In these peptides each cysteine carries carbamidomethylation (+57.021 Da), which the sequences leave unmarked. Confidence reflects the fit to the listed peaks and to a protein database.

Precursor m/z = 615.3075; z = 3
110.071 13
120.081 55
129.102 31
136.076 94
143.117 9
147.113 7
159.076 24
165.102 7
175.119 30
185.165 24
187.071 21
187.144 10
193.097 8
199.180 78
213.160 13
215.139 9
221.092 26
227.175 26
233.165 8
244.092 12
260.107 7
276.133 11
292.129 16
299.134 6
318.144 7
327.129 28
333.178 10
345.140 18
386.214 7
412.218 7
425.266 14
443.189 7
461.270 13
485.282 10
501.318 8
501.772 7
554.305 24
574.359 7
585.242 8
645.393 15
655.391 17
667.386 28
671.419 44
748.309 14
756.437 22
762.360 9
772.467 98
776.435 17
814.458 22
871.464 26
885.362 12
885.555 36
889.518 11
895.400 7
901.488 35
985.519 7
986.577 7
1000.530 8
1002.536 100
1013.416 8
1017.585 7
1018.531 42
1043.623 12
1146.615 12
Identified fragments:
147.113 y1
333.178 y3
461.270 y4
574.359 y5
645.393 y6
776.435 y7
889.518 y8
1017.585 y9
1146.615 y10
221.092 b2
292.129 b3
129.102 y1-18
193.097 a2
260.107 int(GAM)
120.081 imm(F)
136.076 imm(Y)
Proposed sequence: YGAMFQEQLMALKGEK [almost certain]
PTMs: none; Molecular formula: C82H130N20O24S2; Monoisotopic mass: 1842.9008 Da; Bond coverage: 11 of 15; Protein's organism: Mus musculus; Order taken from the database: Y1-G2, M4-Q6, G14-E15
Probably co-isolated: LITSFLELHR/2 at m/z 614.86, with y1 175.119, b2 227.175, y3 425.266, y4 554.305, y5 667.386, y6 814.458, y7 901.488, y8 1002.536

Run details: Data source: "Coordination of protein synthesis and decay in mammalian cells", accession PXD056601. Biological source: Mus musculus. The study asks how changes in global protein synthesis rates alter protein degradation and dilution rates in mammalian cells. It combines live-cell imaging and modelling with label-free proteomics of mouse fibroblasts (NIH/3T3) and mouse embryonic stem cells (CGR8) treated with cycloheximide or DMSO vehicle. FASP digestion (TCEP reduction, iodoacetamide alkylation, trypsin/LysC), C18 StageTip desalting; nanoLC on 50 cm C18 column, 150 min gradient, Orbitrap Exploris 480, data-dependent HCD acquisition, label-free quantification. Digested with trypsin. The peptide ions were fragmented by HCD; the mass spectrometer was Orbitrap Exploris 480.